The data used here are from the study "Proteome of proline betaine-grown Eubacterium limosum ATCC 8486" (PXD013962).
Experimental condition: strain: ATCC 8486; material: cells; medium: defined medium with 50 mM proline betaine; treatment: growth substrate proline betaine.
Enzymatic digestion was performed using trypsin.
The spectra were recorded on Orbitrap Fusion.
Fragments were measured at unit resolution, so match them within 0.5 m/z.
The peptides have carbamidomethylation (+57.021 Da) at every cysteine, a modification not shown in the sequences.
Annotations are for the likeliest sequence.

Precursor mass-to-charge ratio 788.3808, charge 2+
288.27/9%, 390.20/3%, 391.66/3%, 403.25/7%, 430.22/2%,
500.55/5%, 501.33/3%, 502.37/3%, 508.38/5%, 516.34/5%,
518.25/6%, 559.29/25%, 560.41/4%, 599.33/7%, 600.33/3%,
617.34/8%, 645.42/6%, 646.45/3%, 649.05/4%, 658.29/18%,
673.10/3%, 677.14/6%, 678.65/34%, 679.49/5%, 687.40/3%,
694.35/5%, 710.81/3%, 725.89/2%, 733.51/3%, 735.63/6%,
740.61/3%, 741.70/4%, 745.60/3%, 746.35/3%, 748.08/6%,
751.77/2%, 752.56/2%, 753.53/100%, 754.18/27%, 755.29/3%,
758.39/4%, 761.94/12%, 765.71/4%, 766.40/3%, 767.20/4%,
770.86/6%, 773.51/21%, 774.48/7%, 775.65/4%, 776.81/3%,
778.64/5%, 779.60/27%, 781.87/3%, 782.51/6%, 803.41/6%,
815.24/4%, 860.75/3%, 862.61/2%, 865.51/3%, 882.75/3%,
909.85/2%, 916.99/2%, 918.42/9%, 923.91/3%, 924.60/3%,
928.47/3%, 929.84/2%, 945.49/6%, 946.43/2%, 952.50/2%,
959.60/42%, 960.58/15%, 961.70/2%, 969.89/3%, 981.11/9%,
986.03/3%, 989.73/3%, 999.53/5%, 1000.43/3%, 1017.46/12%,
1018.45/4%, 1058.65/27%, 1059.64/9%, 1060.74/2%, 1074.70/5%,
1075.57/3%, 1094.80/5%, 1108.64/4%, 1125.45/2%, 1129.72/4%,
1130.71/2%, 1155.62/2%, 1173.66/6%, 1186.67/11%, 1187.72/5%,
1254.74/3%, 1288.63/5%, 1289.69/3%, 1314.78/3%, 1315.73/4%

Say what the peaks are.
288.27 y2 +LR; 403.25 y3 +D; 502.37 y4 +V; 559.29 y5 +G; 773.51 y7 +DV; 959.60 y8 +W; 1058.65 y9 +V; 1129.72 y10 +A; 1186.67 y11 +G; 1314.78 y12 +Q; 390.20 b3 +CTQ; 518.25 b5 +GA; 617.34 b6 +V; 803.41 b7 +W; 918.42 b8 +D; 1017.46 b9 +V; 1173.66 b11 +GV; 1288.63 b12 +D; 430.22 b4-NH3; 599.33 b6-H2O; 999.53 b9-H2O; 1155.62 b11-H2O; 658.29 y6 or y12++; 779.60 precursor-H2O++; 560.41 y5 iso1; 774.48 y7 iso1; 960.58 y8 iso1; 1018.45 b9 iso1; 1059.64 y9 iso1; 1130.71 y10 iso1; 1187.72 y11 iso1; 1289.69 b12 iso1

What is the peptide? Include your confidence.
CTQGAVWDVGVDLR
P(correct): 0.99
Could also be: none close

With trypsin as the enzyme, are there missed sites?
It has none.

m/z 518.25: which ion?
Peak at m/z 518.25, assigned b5: the first 5 residues (CTQGA), charge 1+.

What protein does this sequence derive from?
dTDP-4-dehydrorhamnose 3,5-epimerase (B2M23_07225, A0AAC9QTB6), residues 77 to 90; the same sequence is also encoded elsewhere (other genes: 1).